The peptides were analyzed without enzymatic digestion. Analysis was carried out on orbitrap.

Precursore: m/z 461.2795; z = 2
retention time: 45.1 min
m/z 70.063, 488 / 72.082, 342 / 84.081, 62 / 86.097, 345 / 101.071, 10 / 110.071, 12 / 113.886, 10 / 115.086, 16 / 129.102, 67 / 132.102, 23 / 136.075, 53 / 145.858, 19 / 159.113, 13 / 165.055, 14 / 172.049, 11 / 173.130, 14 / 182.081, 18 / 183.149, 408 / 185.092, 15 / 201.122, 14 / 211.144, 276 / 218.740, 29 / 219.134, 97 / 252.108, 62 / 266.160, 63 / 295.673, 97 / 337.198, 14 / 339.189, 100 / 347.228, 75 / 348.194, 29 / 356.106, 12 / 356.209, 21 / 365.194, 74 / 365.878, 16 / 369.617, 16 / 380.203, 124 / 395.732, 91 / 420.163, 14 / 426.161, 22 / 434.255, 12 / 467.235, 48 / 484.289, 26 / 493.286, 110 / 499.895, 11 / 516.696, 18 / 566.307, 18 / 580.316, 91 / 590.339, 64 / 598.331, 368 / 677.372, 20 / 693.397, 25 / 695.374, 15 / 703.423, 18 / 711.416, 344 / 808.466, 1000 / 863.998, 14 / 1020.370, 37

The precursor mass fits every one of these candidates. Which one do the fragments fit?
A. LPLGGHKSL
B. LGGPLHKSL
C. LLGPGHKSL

A, peptide LPLGGHKSL.

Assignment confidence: secure, 99%
Matched peaks: 70.06 = imm P; 84.08 = imm K-NH3; 86.10 = imm L/I; 110.07 = imm H; 132.10 = y1; 183.15 = a2; 201.12 = y2-H2O; 211.14 = b2; 219.13 = y2; 252.11 = int GGH; 266.16 = int HK; 347.23 = y3; 356.21 = y7(2+); 365.19 = int LGGH; 380.20 = int GGHK; 395.73 = b8(2+); 484.29 = y4; 580.32 = y6-H2O; 590.34 = int PLGGHK; 598.33 = y6; 693.40 = y7-H2O; 703.42 = b7; 711.42 = y7; 808.47 = y8